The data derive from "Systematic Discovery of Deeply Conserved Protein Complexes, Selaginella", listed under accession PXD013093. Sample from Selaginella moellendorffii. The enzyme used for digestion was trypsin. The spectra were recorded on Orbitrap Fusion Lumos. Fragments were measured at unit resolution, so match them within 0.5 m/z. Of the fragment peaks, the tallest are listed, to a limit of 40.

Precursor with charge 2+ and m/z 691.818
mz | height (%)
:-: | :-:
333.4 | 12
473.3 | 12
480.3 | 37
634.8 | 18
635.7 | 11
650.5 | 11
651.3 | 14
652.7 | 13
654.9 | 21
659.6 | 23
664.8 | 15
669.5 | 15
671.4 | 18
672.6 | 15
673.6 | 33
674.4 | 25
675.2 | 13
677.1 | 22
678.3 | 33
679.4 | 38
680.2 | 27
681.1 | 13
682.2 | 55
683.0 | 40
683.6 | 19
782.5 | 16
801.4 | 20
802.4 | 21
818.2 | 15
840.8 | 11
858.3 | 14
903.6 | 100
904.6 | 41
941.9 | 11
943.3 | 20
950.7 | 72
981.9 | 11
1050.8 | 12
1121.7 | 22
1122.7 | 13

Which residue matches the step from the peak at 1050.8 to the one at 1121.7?
A residue mass of 71.0, that of alanine (A), matches the observed gap of 70.9.

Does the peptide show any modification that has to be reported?
Yes (oxidation on M4).

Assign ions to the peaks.
333.4 b3, 480.3 b4, 678.3 y5, 802.4 b7, 903.6 y7, 904.6 y7 isotope, 1050.8 y8, 1121.7 y9, 1122.7 y9 isotope

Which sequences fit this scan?
NFAM(ox)PQPWGYR, probability 99%

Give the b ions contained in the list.
b3, b4 and b7.

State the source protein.
acetyl-CoA carboxytransferase (SELMODRAFT_162780, D8TBU9), residues 146 to 156 (other genes whose proteins hold it: 1).

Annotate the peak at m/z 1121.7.
The ion y9 accounts for m/z 1121.7: the last 9 residues (AMPQPWGYR), charge 1+.

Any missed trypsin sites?
No missed sites.